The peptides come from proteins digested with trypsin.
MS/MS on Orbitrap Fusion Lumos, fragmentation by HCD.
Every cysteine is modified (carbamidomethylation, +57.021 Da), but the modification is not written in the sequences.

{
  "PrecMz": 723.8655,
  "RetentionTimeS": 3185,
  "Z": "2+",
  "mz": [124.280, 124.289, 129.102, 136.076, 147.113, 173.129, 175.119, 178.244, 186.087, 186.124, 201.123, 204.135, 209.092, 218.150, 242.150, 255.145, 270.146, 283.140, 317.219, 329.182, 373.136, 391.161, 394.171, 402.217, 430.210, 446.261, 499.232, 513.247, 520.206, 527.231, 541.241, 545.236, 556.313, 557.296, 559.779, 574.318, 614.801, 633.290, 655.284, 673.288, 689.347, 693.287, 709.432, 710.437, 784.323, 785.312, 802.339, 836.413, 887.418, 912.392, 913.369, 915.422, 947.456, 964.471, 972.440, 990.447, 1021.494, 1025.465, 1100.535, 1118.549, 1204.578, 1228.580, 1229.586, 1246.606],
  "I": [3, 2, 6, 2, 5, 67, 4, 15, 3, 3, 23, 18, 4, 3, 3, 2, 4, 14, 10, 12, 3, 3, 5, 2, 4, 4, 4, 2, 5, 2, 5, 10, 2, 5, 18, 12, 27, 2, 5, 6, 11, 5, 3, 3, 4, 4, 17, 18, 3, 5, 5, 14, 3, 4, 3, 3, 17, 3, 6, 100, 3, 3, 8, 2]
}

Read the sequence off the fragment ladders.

The precursor is at m/z 723.8655, its charge is 2+, and its neutral mass is 1445.716 Da.

The y ladder begins at 19.018 (water plus a proton) and is read from the C-terminus:
y1 147.113: +128.095 = K
y2 204.135: +57.022 = G
y3 317.219: +113.084 = L/I
y4 446.261: +129.042 = E
y5 574.318: +128.057 = Q
y6 689.347: +115.029 = D
y7 836.413: +147.066 = F
y8 964.471: +128.058 = Q
y9 1021.494: +57.023 = G
y10 1118.549: +97.055 = P
y11 1246.606: +128.057 = Q
Subtracting the last y ion from MH+: 200.12 = a gap that could be L/I + S, or T + V

Beginning at a proton (1.007), read the b ions from the N-terminus:
b2 201.123: +200.116 = a gap that could be L/I + S, or T + V
b3 329.182: +128.059 = Q

Putting the steps together: [gap 200.116]QPGQFDQELGK. This is not a full sequence. Leu and Ile weigh the same, so both are written L.

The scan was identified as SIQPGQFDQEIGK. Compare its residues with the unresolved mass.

200.116: SI, 200.116 by calculation
Whole peptide: calculated 1445.715 Da, measured 1445.716.

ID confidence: very strong, 99%
Assigned peaks: 147.113 [y1] | 204.135 [y2] | 317.219 [y3] | 446.261 [y4] | 574.318 [y5] | 689.347 [y6] | 836.413 [y7] | 964.471 [y8] | 1021.494 [y9] | 1118.549 [y10] | 559.779 [y10 2+] | 1246.606 [y11] | 201.123 [b2] | 329.182 [b3] | 129.102 [y1-H2O] | 186.124 [y2-H2O] | 556.313 [y5-H2O] | 557.296 [y5-NH3] | 947.456 [y8-NH3] | 1100.535 [y10-H2O] | 1229.586 [y11-NH3] | 614.801 [y11-H2O 2+] | 173.129 [a2] | 186.087 [internal GQ] | 242.150 [internal IQ] | 283.140 [internal QPG] | 373.136 [internal DQE] | 391.161 [internal QFD] | 430.210 [internal PGQF] | 520.206 [internal FDQE] | 545.236 [internal PGQFD]